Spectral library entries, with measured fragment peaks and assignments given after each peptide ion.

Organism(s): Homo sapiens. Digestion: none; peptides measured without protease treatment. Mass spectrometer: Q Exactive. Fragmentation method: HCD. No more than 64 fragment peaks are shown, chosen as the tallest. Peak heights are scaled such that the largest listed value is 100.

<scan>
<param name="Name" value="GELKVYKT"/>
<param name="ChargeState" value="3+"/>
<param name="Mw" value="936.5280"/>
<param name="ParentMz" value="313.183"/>
<mzs>70.066 72.082 74.061 84.045 84.081 86.060 86.097 87.045 89.060 91.055 96.045 102.055 103.039 104.071 120.066 120.080 122.081 124.039 129.102 133.086 134.082 136.076 141.066 147.065 147.102 149.023 151.096 159.077 161.044 163.097 165.091 175.096 177.112 187.071 191.091 195.123 212.650 235.118 239.149 242.186 248.161 279.144 283.175 292.166 297.155 301.504 311.184 319.697 341.255 353.220 376.239 381.232 391.233 393.215 411.224 419.232 422.750 431.756 452.288 492.271 510.293 519.329 615.348 638.385</mzs>
<intensities>5 23 12 8 17 2 34 3 12 8 3 16 32 8 14 4 4 8 100 23 3 8 33 9 3 4 7 36 2 3 4 6 5 14 13 4 2 2 11 7 12 11 5 12 30 8 4 9 3 2 12 4 4 4 11 5 3 6 5 3 13 3 3 7</intensities>
<annotation>"" "immonium V" "immonium T" "immonium E-18" "immonium K-17" "" "immonium L/I" "" "" "" "" "y1-18" "" "" "y1" "" "" "" "" "" "" "immonium Y" "" "" "" "" "" "a2" "" "" "" "" "" "b2" "" "" "" "" "" "" "y2" "" "" "" "" "" "y5-17^2+" "y5^2+" "int(LKV)" "" "y6^2+" "" "int(KVY)" "y3-18" "y3" "" "" "y7-18^2+" "" "" "y4" "int(KVYK)" "" "y5"</annotation>
</scan>
Match confidence: near certain

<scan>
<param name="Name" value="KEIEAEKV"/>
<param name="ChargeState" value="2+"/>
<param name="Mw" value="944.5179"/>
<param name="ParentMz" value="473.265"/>
<mzs>70.066 72.082 74.061 84.045 84.081 86.097 88.040 89.060 101.071 101.108 102.055 104.071 110.072 116.071 118.087 122.081 129.102 132.102 133.086 147.102 147.113 155.082 159.077 166.053 173.092 173.129 186.123 187.071 189.087 197.129 201.087 201.123 213.088 213.123 215.139 219.134 225.123 229.119 231.098 240.134 243.134 246.181 258.145 312.130 315.180 340.150 358.159 372.208 372.671 415.214 423.732 429.253 446.263 463.764 464.260 464.754 571.312 575.308 688.391 700.353 743.404 744.427 817.431 828.442</mzs>
<intensities>22 27 7 8 48 42 5 6 6 4 14 8 13 21 8 16 100 9 6 5 6 6 5 9 30 59 5 4 6 7 23 16 4 9 12 4 12 4 41 16 6 11 6 4 10 13 5 4 13 5 12 5 6 5 7 23 5 6 12 15 21 16 11 5</intensities>
<annotation>"" "immonium V" "" "immonium E-18" "immonium K-17" "immonium L/I" "" "" "" "a1" "immonium E" "" "" "" "y1" "" "" "" "" "" "" "" "" "" "" "" "" "" "" "" "" "" "" "" "" "" "" "" "" "b2-18" "" "y2" "b2" "" "" "" "" "" "" "" "" "" "y4" "" "parent-18^2+" "parent-17^2+" "b5" "y5" "y6" "b6" "" "" "y7" "b7"</annotation>
</scan>
Match confidence: near certain

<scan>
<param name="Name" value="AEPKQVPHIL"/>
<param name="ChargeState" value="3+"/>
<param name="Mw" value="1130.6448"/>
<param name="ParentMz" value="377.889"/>
<mzs>84.045 84.081 86.097 102.055 104.071 110.072 118.087 120.058 120.081 122.081 123.117 129.102 132.102 134.081 136.076 143.094 155.082 159.065 173.092 193.139 201.087 201.123 202.107 212.165 226.155 235.119 240.133 245.186 258.170 284.186 301.126 313.156 314.150 332.160 344.200 354.212 380.697 386.747 388.180 400.744 401.289 420.277 430.723 444.205 444.719 452.278 455.267 456.282 458.205 466.291 475.793 479.298 484.798 486.253 487.267 492.713 501.263 507.793 514.376 516.797 554.292 642.466 671.280 687.393</mzs>
<intensities>8 13 100 16 16 7 3 18 11 12 8 26 25 6 4 4 9 3 30 4 15 6 4 3 8 9 3 3 3 5 4 3 4 3 8 3 3 4 4 6 5 3 6 10 10 4 3 5 3 13 5 11 6 4 5 8 5 9 5 10 3 3 12 5</intensities>
<annotation>"immonium E-18" "immonium K-17" "immonium L/I" "immonium E" "" "immonium H" "" "" "" "" "" "" "y1" "" "" "" "" "" "a2" "" "b2" "" "" "" "" "" "" "y2" "" "" "" "" "" "" "" "y9^3+" "" "" "" "" "" "" "" "" "" "" "" "" "" "y8^2+" "" "y4" "" "" "" "" "" "" "" "" "b5" "" "" "int(PKQVPH)"</annotation>
</scan>
Match confidence: near certain